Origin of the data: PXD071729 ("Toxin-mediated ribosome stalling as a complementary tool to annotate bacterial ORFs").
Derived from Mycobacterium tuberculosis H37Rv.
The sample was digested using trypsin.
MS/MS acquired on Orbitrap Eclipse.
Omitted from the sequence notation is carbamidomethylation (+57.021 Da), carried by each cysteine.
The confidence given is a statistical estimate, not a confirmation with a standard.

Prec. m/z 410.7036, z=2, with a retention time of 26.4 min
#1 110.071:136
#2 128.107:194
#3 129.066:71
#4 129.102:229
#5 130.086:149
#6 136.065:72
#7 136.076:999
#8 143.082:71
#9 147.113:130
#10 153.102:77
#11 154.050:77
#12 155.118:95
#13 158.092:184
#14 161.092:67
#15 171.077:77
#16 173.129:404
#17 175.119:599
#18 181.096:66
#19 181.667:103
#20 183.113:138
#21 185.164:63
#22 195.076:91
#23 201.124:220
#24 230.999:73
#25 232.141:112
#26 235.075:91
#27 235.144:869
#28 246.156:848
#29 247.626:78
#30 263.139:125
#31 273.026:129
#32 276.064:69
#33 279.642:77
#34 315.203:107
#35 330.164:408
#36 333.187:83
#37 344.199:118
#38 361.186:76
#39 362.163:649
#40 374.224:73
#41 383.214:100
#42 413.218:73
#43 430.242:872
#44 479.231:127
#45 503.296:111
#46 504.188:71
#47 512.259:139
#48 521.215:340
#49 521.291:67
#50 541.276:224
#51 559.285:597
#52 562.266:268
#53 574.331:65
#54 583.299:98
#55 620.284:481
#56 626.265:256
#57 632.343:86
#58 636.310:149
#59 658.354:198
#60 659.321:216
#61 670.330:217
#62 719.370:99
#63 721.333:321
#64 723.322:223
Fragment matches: y1-NH3 at 158.092, a2 at 173.129, y1 at 175.119, b2-H2O at 183.113, b2 at 201.124, y2 at 246.156, y3 at 361.186, y4-NH3 at 504.188, y4 at 521.215, y5 at 620.284, y6 at 721.333
Matches:
- VTVCDAR (confidence 0.99)
Formula: C32H57N11O12S; Mass error: +2.1 ppm; Bond coverage: 6 of 6; Source protein: XshC-Cox1 family protein (Rv0376c, O53711); Organism: Mycobacterium tuberculosis